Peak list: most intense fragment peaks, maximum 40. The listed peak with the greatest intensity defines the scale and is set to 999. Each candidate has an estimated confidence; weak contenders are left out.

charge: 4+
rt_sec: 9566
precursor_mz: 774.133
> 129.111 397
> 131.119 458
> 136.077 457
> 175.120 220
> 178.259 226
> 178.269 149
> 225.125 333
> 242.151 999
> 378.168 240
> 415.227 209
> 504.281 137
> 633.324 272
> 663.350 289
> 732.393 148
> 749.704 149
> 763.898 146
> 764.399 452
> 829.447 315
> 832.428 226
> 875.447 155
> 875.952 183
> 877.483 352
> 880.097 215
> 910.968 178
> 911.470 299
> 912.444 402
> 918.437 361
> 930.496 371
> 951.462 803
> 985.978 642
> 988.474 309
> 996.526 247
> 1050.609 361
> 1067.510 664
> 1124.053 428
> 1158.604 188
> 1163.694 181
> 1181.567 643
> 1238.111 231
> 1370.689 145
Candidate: LQVDYLDLYFC[Carbamidomethyl]HRPDIDTPVEETVR
Confidence in the match: secure
Mods: carbamidomethylation on C11; Monoisotopic mass: 3092.4913 Da; Bond coverage: 19 of 24; Taxon: Rhizobium etli; Neutral mass: 3092.503 Da; Stretches of unproven order: L1-Q2, P14-D15, I16-D17, E22-V24
Peak labels: y1 175.120, y4 504.281, y5 633.324, y7 829.447, y7²⁺ 415.227, y8 930.496, y10 1158.604, y12 1370.689, y13²⁺ 763.898, y14²⁺ 832.428, y15²⁺ 912.444, y16²⁺ 985.978, y17²⁺ 1067.510, y18²⁺ 1124.053, y18³⁺ 749.704, y20²⁺ 1238.111, y21³⁺ 880.097, y22³⁺ 918.437, y23³⁺ 951.462, b2 242.151, b6 732.393, b19²⁺ 1181.567, b2-NH3 225.125, internal VDY 378.168, imm. Y 136.077

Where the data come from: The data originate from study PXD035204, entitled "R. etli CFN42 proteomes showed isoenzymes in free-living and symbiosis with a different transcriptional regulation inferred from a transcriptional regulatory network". Material from Rhizobium etli CFN 42 was analysed. Conditions of this sample: strain: CFN42; material: bacteroids from root nodules; setting: symbiosis with Phaseolus vulgaris; time: 18 days post-inoculation. Digest: trypsin. The instrument in this experiment was LTQ; ions were fragmented by HCD.